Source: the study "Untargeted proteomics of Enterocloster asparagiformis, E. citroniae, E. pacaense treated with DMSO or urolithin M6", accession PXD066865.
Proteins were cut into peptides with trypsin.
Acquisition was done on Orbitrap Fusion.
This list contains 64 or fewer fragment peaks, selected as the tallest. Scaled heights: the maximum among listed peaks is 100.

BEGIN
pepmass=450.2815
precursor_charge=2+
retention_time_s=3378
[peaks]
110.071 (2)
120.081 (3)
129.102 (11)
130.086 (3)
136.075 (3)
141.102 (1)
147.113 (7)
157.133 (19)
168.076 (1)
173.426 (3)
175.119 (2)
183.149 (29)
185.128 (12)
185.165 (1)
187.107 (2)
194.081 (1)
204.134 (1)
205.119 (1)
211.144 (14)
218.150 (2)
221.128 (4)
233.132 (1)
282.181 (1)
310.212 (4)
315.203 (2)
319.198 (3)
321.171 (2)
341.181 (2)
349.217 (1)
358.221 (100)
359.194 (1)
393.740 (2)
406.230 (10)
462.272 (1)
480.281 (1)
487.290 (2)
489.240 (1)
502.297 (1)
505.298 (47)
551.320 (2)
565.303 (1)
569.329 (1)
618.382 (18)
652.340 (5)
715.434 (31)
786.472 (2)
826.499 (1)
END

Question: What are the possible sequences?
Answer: LAPIVSTAK
Probability correct: 99%
Other contenders: -

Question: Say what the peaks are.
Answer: y1 at 147.113, y2 at 218.150, y3 at 319.198, y4 at 406.230, y5 at 505.298, y6 at 618.382, y7 at 715.434, y7^2+ at 358.221, y8 at 786.472, y8^2+ at 393.740, b2 at 185.128, b3 at 282.181, y1-18 at 129.102, y1-17 at 130.086, y5-18 at 487.290, y7-18^2+ at 349.217, a2 at 157.133, int(PI-28) at 183.149, int(VS) at 187.107, int(PI) at 211.144, int(PIV) at 310.212, int(VSTA) at 359.194, int(PIVSTA) at 569.329

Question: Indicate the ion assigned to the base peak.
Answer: At m/z 358.221: y7^2+, corresponding to the last 7 residues (PIVSTAK), charge 2+.